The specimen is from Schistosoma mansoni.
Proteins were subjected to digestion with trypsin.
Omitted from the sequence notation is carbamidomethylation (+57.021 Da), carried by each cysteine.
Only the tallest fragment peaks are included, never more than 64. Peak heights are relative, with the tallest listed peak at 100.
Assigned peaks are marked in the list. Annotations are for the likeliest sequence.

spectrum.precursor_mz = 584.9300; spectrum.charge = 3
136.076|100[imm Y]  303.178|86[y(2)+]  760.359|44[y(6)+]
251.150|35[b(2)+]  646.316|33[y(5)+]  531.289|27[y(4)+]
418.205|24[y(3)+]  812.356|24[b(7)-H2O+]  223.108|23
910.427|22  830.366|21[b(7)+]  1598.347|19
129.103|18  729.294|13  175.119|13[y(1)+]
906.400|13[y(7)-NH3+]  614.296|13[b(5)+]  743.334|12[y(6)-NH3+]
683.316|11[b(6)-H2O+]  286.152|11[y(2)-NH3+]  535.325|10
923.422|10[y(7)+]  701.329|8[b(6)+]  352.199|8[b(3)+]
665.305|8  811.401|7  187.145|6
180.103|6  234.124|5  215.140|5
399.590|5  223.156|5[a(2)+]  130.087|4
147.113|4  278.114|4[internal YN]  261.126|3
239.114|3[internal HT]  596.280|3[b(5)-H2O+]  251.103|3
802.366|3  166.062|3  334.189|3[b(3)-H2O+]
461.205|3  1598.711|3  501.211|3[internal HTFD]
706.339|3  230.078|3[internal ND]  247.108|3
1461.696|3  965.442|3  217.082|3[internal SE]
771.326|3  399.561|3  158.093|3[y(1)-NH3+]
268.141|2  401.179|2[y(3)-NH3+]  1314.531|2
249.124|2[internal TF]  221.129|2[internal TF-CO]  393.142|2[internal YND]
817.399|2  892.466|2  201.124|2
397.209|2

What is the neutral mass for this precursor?
1751.768 Da, which is the difference m/z − 1.00728 multiplied by 3.

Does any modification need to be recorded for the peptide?
Negative.

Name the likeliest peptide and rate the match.
* LHTFDSEYNDLDQR, 0.99

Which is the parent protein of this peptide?
Eukaryotic translation initiation factor 3 subunit I (A0A3Q0KBV4), residues 312 to 325.

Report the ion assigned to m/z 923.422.
The ion observed at m/z 923.422 is y(7)+. It represents the last 7 residues (YNDLDQR), charge 1+.

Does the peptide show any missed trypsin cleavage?
No, none.